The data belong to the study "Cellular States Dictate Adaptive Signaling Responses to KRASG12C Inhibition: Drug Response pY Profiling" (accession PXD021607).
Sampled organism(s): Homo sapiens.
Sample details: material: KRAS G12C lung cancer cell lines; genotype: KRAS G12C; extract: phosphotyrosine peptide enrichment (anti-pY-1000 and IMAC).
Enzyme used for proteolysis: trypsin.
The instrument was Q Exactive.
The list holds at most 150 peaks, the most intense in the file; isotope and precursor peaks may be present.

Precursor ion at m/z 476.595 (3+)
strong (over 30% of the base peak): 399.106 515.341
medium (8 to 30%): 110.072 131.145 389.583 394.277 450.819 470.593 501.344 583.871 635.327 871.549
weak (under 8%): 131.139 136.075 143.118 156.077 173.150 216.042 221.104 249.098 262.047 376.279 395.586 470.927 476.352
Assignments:
imm H	110.072
reporter	131.139
reporter	131.145
imm Y	136.075
imm Y(ph)	216.042
y1	262.047
b3(2+)	394.277
y2	399.106
b4(2+)	450.819
parent-18(3+)	470.593
parent-18(3+) M+1	470.927
b5(2+)	515.341
b6(2+)	583.871
Suggested sequence: (tmt)-SLK(tmt)LEHY(ph) (fairly confident, 95%)
Modifications: a TMT 6/10/11-plex tag on the N-terminus, a TMT 6/10/11-plex tag on K3 and phosphorylation on Y7
Elemental formula: C57[13C]8H105N12[15N]2O19P
Theoretical neutral mass: 1426.7627 Da
Share of listed intensity explained: 70%
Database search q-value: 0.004
From protein: CD151 antigen (CD151, P48509)